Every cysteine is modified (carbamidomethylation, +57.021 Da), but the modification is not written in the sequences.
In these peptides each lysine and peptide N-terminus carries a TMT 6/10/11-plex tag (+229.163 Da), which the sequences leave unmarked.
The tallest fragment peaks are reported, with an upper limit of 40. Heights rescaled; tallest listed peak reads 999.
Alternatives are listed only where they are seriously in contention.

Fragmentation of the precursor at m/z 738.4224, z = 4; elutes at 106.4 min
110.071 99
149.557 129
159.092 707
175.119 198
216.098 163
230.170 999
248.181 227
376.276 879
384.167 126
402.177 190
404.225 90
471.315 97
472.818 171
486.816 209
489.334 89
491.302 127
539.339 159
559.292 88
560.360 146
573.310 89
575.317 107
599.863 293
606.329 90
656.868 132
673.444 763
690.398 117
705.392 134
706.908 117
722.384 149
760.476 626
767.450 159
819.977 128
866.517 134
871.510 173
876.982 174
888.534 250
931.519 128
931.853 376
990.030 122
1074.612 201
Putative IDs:
- AGISGKPEPTIEWYKDDK | 0.90
Modifications: only the fixed ones | Molecular formula: C124[13C]16H220N26[15N]4O38 | Share of listed intensity explained: 44% | Bond coverage: 7 of 17 | Order not shown by the fragments: A1-I3, S4-K6, P7-E8, P9-E12, W13-K15
Peak identities: [(230.170, "cleaved tag"), (376.276, "y1+"), (159.092, "Imm-W"), (599.863, "b8++"), (486.816, "b6++"), (876.982, "y10++"), (656.868, "y6++"), (819.977, "b12++"), (491.302, "y2+"), (990.030, "y12++"), (690.398, "b10-NH3++"), (471.315, "b3+"), (606.329, "y3+")]

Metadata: Derived from Sus scrofa domesticus. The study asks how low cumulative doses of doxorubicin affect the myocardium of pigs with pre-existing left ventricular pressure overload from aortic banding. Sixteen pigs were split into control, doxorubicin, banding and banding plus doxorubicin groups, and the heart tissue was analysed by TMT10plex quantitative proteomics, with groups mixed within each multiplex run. Conditions of this sample: strain: Large White; material: myocardial tissue. Proteins were cut into peptides with trypsin. Spectra were recorded on Orbitrap Fusion using HCD fragmentation.